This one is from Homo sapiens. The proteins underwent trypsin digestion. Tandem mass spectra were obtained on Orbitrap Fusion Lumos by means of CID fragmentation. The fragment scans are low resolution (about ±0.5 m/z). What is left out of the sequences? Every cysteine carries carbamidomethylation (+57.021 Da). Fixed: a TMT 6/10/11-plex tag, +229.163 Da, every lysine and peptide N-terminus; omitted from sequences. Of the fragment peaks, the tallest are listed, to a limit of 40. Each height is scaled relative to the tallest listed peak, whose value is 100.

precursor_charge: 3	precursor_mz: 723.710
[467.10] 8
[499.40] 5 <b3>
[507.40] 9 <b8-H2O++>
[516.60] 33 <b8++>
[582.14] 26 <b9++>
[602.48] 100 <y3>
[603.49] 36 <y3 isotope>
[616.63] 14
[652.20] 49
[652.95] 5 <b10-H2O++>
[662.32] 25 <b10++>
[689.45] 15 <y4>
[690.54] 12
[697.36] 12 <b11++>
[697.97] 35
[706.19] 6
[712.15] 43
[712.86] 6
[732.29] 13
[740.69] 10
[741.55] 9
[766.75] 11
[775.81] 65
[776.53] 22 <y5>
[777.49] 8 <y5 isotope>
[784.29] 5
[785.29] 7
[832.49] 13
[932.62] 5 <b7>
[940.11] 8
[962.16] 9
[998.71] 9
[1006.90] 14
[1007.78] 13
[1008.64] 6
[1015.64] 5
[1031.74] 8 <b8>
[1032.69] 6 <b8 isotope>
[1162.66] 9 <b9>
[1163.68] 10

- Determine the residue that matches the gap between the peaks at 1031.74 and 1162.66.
  The two peaks differ by 130.92; this matches methionine (M), residue mass 131.04.

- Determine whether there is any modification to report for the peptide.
  Yes. Present: oxidation on M7.

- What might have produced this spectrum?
  - GVLSQAM[+15.9949]VMCASSPEK [90%]
- GVLSQAMVM[+15.9949]CASSPEK [10%]

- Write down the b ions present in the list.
  b3, b7, b8, b9, b10 and b11.

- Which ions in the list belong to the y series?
  y3, y4 and y5.